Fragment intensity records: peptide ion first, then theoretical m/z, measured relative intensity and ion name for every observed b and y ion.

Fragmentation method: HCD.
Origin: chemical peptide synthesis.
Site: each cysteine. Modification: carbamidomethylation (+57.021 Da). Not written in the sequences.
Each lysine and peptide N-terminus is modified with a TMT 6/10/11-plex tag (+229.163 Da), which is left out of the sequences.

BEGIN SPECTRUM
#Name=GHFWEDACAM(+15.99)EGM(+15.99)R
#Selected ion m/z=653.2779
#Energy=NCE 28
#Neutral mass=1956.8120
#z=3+
m/e | Intensity | assignment
:--- | :--- | :---
501.238 | 100 | b6^2
443.724 | 53 | b5^2
571.319 | 45 | b3
536.756 | 44 | b7^2
379.203 | 38 | b4^2
424.251 | 37 | b2
726.291 | 20 | y6
655.254 | 14 | y5
886.322 | 14 | y7
616.771 | 13 | b8^2
508.218 | 12 | y4
286.163 | 9 | b3^2
443.664 | 8 | y7^2
757.398 | 8 | b4
1072.386 | 8 | y9
957.359 | 7 | y8
652.290 | 6 | b9^2
1001.468 | 6 | b6
1201.428 | 5 | y10
175.119 | 4 | y1
725.808 | 4 | b10^2
212.629 | 3 | b2^2
363.649 | 3 | y6^2
287.192 | 2 | b1
328.131 | 2 | y5^2
479.183 | 2 | y8^2
694.257 | 2 | y11^2
790.329 | 2 | b11^2
322.154 | 1 | y2
END SPECTRUM

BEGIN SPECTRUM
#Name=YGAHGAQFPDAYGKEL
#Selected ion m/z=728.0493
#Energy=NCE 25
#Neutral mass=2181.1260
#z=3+
m/e | Intensity | assignment
:--- | :--- | :---
457.738 | 100 | b7^2
531.272 | 77 | b8^2
1121.604 | 53 | y8
561.306 | 37 | y8^2
675.424 | 20 | y4
393.708 | 18 | b6^2
672.830 | 18 | b11^2
637.312 | 17 | b10^2
838.487 | 15 | y5
1061.537 | 14 | b8
634.840 | 12 | y9^2
358.190 | 10 | b5^2
909.524 | 10 | y6
658.351 | 9 | b4
914.468 | 9 | b7
754.362 | 8 | b12^2
786.410 | 7 | b6
1268.672 | 7 | y9
1024.551 | 6 | y7
329.679 | 4 | b4^2
521.292 | 4 | b3
618.402 | 3 | y3
715.372 | 3 | b5
419.747 | 2 | y5^2
579.798 | 2 | b9^2
782.873 | 1 | b13^2
1396.731 | 1 | y10
END SPECTRUM

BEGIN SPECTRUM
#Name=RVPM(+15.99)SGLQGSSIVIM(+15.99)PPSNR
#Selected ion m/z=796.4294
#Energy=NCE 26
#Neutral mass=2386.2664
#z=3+
m/e | Intensity | assignment
:--- | :--- | :---
570.299 | 100 | y5
779.435 | 100 | b13^2
729.900 | 60 | b12^2
835.977 | 60 | b14^2
909.494 | 60 | b15^2
557.816 | 40 | b8^2
673.358 | 40 | b11^2
717.335 | 40 | y6
830.419 | 40 | y7
929.487 | 30 | y8
285.653 | 20 | y5^2
586.326 | 20 | b9^2
629.842 | 20 | b10^2
415.713 | 10 | y7^2
986.565 | 10 | b7
1042.571 | 10 | y9
1129.603 | 10 | y10
END SPECTRUM

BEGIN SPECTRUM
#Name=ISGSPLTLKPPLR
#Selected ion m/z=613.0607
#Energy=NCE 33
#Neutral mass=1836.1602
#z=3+
m/e | Intensity | assignment
:--- | :--- | :---
678.437 | 100 | b9^2
482.309 | 55 | y4
175.119 | 37 | y1
747.964 | 25 | y12^2
574.340 | 24 | b4
343.254 | 21 | b1
832.032 | 17 | b12^2
632.421 | 16 | y9^2
527.353 | 11 | y7^2
476.829 | 7 | y6^2
430.286 | 6 | b2
704.448 | 6 | y11^2
420.287 | 5 | y5^2
784.477 | 5 | b6
839.566 | 5 | y5
952.651 | 4 | y6
487.308 | 3 | b3
885.524 | 3 | b7
385.256 | 2 | y3
675.937 | 2 | y10^2
726.963 | 2 | b10^2
1263.835 | 2 | y9
288.203 | 1 | y2
END SPECTRUM

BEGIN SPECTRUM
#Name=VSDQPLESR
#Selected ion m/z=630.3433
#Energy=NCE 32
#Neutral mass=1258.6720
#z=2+
m/e | Intensity | assignment
:--- | :--- | :---
531.298 | 100 | b3
262.151 | 73 | y2
729.389 | 73 | y6
659.356 | 52 | b4
998.536 | 36 | b7
931.448 | 26 | y8
329.239 | 24 | b1
175.119 | 21 | y1
869.493 | 15 | b6
601.330 | 13 | y5
1085.568 | 9 | b8
416.271 | 6 | b2
756.409 | 4 | b5
844.416 | 4 | y7
391.194 | 2 | y3
END SPECTRUM

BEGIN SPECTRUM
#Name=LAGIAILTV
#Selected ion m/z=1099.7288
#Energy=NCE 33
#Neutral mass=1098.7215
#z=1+
m/e | Intensity | assignment
:--- | :--- | :---
655.434 | 100 | b5
768.518 | 58 | b6
584.397 | 57 | b4
471.313 | 41 | b3
343.254 | 24 | b1
881.602 | 24 | b7
414.291 | 23 | b2
982.650 | 10 | b8
219.134 | 1 | y2
END SPECTRUM

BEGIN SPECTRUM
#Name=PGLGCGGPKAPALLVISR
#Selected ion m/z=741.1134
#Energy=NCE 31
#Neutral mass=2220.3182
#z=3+
m/e | Intensity | assignment
:--- | :--- | :---
677.389 | 100 | b10^2
874.518 | 71 | b14^2
924.052 | 71 | b15^2
868.561 | 64 | y8
641.871 | 51 | b9^2
817.976 | 50 | b13^2
175.119 | 49 | y1
863.006 | 43 | y15^2
1024.111 | 38 | b17^2
761.434 | 30 | b12^2
697.458 | 26 | y11^2
980.595 | 25 | b16^2
497.328 | 24 | b3
939.599 | 22 | y9
948.059 | 21 | y17^2
754.480 | 18 | y13^2
828.424 | 17 | b7
834.495 | 16 | y14^2
919.548 | 14 | y16^2
714.381 | 12 | b5
725.969 | 11 | y12^2
262.151 | 10 | y2
384.244 | 8 | b2
771.402 | 8 | b6
554.350 | 7 | b4
587.388 | 7 | y5
375.235 | 6 | y3
700.472 | 6 | y6
474.303 | 5 | y4
END SPECTRUM

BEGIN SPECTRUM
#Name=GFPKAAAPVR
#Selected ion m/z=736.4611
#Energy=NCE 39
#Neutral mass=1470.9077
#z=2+
m/e | Intensity | assignment
:--- | :--- | :---
175.119 | 100 | y1
287.192 | 94 | b1
434.260 | 78 | b2
515.826 | 30 | b6^2
371.240 | 28 | y3
1038.662 | 28 | y8
480.308 | 24 | b5^2
888.571 | 20 | b4
442.277 | 18 | y4
551.345 | 17 | b7^2
513.314 | 16 | y5
959.608 | 16 | b5
1030.645 | 14 | b6
584.352 | 13 | y6
257.161 | 12 | y5^2
1101.682 | 8 | b7
519.835 | 7 | y8^2
941.609 | 6 | y7
531.313 | 5 | b3
1185.731 | 5 | y9
274.187 | 3 | y2
593.369 | 3 | y9^2
END SPECTRUM

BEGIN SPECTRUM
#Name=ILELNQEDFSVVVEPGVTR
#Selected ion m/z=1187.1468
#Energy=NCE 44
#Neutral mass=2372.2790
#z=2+
m/e | Intensity | assignment
:--- | :--- | :---
529.309 | 100 | y5
343.254 | 90 | b1
585.381 | 83 | b3
456.338 | 54 | b2
175.119 | 31 | y1
1189.658 | 24 | y11
698.465 | 23 | b4
812.508 | 18 | b5
1184.636 | 13 | b8
276.167 | 7 | y2
856.489 | 7 | y8
940.567 | 7 | b6
658.352 | 6 | y6
757.420 | 6 | y7
1042.589 | 6 | y10
955.557 | 5 | y9
1304.684 | 5 | y12
1069.609 | 4 | b7
375.235 | 3 | y3
432.257 | 3 | y4
1331.704 | 3 | b9
1418.736 | 2 | b10
1433.727 | 2 | y13
1561.786 | 2 | y14
1675.829 | 2 | y15
1788.913 | 2 | y16
END SPECTRUM

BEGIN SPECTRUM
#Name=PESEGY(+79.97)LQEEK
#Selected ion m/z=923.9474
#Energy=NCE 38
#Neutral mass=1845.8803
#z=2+
m/e | Intensity | assignment
:--- | :--- | :---
376.276 | 100 | y1
456.266 | 87 | b2
505.318 | 60 | y2
672.340 | 50 | b4
634.361 | 40 | y3
972.391 | 34 | b6
762.419 | 32 | y4
543.298 | 30 | b3
729.362 | 27 | b5
1391.629 | 23 | y9
1175.555 | 19 | y7
1085.475 | 18 | b7
1342.577 | 18 | b9
1213.534 | 15 | b8
1471.619 | 10 | b10
1118.533 | 5 | y6
1304.597 | 3 | y8
327.223 | 2 | b1
END SPECTRUM

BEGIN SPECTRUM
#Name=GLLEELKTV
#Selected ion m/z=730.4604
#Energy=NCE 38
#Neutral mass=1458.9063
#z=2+
m/e | Intensity | assignment
:--- | :--- | :---
621.397 | 100 | b7^2
771.445 | 72 | b5
400.276 | 62 | b2
642.402 | 57 | b4
513.360 | 50 | b3
287.192 | 48 | b1
671.921 | 48 | b8^2
576.392 | 42 | y3
689.476 | 41 | y4
884.529 | 40 | b6
1060.645 | 34 | y7
818.518 | 33 | y5
947.561 | 33 | y6
1173.729 | 11 | y8
END SPECTRUM

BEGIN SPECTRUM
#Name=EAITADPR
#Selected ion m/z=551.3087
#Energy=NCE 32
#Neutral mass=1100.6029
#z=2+
m/e | Intensity | assignment
:--- | :--- | :---
272.172 | 100 | y2
830.446 | 73 | b6
175.119 | 5 | y1
543.334 | 5 | b3
359.213 | 3 | b1
430.250 | 3 | b2
644.382 | 2 | b4
715.419 | 2 | b5
END SPECTRUM